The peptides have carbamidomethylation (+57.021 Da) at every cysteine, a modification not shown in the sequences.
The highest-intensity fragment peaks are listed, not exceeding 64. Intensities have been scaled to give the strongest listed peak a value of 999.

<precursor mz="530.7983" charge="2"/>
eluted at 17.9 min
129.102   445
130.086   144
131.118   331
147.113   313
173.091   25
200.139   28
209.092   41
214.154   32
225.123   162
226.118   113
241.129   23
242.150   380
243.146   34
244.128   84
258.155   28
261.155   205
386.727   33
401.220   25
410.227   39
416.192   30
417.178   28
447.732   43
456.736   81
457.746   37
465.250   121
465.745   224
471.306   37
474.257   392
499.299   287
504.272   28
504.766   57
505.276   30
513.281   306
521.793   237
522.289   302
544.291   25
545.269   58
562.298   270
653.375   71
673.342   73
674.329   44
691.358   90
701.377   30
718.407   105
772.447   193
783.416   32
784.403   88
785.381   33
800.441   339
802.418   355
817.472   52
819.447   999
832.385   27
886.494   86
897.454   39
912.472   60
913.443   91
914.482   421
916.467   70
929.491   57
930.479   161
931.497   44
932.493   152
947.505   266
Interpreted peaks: 819.45 -> y7, 129.10 -> y1-H2O, 914.48 -> b8, 474.26 -> y8^2+, 242.15 -> b2, 802.42 -> y7-NH3, 800.44 -> b7, 147.11 -> y1, 522.29 -> precursor-NH3^2+, 499.30 -> b4, 562.30 -> y5, 947.51 -> y8, 521.79 -> precursor-H2O^2+, 465.75 -> y8-NH3^2+, 261.16 -> y2, 772.45 -> a7, 225.12 -> b2-NH3, 930.48 -> y8-NH3, 130.09 -> y1-NH3, 465.25 -> y4, 886.49 -> a8, 244.13 -> y2-NH3, 653.38 -> b6, 545.27 -> y5-NH3, 929.49 -> y8-H2O, 897.45 -> b8-NH3, 410.23 -> y7^2+, 457.75 -> b8^2+, 471.31 -> a4, 243.15 -> y2-H2O, 783.42 -> b7-NH3, 214.15 -> a2, 416.19 -> int. PGFN, 701.38 -> y6-NH3, 258.16 -> int. TR, 401.22 -> y7-H2O^2+
Ranked matches:
- LQTRPGFNK | firm
Modified residues: none; Chemical formula: C47H77N15O13; Monoisotopic mass: 1059.5825 Da; Share of listed intensity explained: 77%; Bonds covered: 7 of 8; Residues whose order the peaks leave open: T3-R4

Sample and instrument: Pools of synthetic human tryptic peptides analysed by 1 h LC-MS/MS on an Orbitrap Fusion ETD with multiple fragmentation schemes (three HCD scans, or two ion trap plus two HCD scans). Sample details: run type: standard. Fragmentation mode: HCD. No biological sample was used; the peptides were synthesised.